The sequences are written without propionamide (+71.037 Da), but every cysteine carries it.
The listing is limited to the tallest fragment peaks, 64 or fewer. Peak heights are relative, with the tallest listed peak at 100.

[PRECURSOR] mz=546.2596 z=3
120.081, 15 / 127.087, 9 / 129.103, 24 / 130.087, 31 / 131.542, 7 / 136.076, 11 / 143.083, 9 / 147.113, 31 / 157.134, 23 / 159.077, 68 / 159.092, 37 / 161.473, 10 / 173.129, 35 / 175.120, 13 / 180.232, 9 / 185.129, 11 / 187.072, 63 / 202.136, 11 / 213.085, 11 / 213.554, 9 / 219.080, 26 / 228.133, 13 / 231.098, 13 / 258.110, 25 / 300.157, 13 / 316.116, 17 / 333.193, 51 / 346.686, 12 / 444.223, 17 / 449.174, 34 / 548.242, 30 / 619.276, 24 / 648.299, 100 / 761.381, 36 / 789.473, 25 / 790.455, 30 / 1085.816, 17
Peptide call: M(+15.99)ATEVAADALGEEWK
Assignment confidence: 0.99
Mods: oxidation on M1 | Chemical formula: C70H109N17O26S | Intensity explained: 74% | Backbone bonds with an ion: 8 of 14 | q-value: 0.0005 | Protein: Small ribosomal subunit protein eS6 (RPS6, P62753) | Position in protein: 32-46 | Stretches of unproven order: M1-A2, T3-E4, A7-A9, G11-E13
What each peak is: 129.10: y1-H2O, 130.09: y1-NH3, 143.08: internal AA, 147.11: y1, 157.13: internal AL-CO, 159.08: internal AD-CO, 159.09: W immonium, 185.13: internal AL, 187.07: internal AD, 219.08: b2, 231.10: internal TE, 258.11: internal AAD, 300.16: internal EVA, 316.12: internal GEE, 333.19: y2, 444.22: y3-H2O, 449.17: b4, 548.24: b5, 619.28: b6, 648.30: y5, 761.38: y6

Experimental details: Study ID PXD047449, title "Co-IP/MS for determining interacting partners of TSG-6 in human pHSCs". The specimen is from Homo sapiens. The sample: material: primary hepatic stellate cells; treatment: recombinant His-tagged TSG-6; time: 2 h; extract: anti-His tag co-immunoprecipitation. Digest: trypsin. The fragmentation method was HCD, and the measurements were made on Orbitrap Fusion.